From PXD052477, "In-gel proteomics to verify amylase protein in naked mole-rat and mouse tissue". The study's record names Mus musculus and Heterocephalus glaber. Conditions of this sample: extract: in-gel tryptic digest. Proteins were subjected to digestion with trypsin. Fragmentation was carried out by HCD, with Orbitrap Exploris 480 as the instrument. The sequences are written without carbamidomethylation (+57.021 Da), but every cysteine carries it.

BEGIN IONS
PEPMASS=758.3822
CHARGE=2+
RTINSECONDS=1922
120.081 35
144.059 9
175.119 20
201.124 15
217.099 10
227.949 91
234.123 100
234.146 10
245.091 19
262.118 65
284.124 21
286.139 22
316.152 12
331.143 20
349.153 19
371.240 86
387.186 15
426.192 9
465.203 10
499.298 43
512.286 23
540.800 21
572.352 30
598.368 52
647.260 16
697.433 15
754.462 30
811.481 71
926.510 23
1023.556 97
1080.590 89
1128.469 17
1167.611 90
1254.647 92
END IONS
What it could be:
- NFSSGPDGGVVQPVR [99%]
Modified residues: none; Calculated monoisotopic mass: 1514.7478 Da; Error: +1.4 ppm; Intensity explained: 78%; Backbone bonds with an ion: 12 of 14; Protein: Ketimine reductase mu-crystallin (Crym, G5BV92); Position in protein: 33-47; Specificity: one end was not made by the enzyme
Peak identities: 175.119 = y1; 371.240 = y3; 499.298 = y4; 598.368 = y5; 697.433 = y6; 754.462 = y7; 811.481 = y8; 926.510 = y9; 1023.556 = y10; 512.286 = y10^2; 1080.590 = y11; 540.800 = y11^2; 1167.611 = y12; 1254.647 = y13; 262.118 = b2; 349.153 = b3; 245.091 = b2-NH3; 331.143 = b3-H2O; 234.123 = a2; 120.081 = imm F